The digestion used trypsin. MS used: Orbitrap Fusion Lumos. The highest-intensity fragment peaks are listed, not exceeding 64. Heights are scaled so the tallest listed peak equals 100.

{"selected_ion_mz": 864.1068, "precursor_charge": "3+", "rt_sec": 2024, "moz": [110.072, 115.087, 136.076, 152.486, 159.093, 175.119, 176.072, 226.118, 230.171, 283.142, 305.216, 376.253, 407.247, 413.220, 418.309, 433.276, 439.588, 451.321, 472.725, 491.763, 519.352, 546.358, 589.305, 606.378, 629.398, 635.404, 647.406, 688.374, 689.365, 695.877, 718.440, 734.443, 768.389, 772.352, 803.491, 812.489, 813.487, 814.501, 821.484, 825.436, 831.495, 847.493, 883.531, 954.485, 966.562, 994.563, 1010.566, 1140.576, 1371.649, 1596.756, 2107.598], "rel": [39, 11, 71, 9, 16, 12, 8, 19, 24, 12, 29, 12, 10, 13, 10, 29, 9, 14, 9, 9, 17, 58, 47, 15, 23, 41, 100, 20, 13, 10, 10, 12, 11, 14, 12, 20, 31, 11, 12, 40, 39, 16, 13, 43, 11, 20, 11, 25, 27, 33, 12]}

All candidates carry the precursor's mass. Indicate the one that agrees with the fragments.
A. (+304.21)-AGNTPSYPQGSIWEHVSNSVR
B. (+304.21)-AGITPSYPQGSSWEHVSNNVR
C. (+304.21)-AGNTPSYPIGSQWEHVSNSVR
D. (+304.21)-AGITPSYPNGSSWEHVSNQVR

B.

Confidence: secure
Fragment assignments: H immonium at 110.07, Y immonium at 136.08, W immonium at 159.09, y1 at 175.12, internal PQ at 226.12, internal PQG at 283.14, intact tag at 305.22, b1 at 376.25, y7(2+) at 413.22, b2 at 433.28, b3 at 546.36, y5 at 589.31, b4-18 at 629.40, b4 at 647.41, y6 at 688.37, b6-18 at 813.49, y7 at 825.44, b6 at 831.50, y8 at 954.49, a7 at 966.56, b7 at 994.56, y9 at 1140.58, y12 at 1371.65, y14 at 1596.76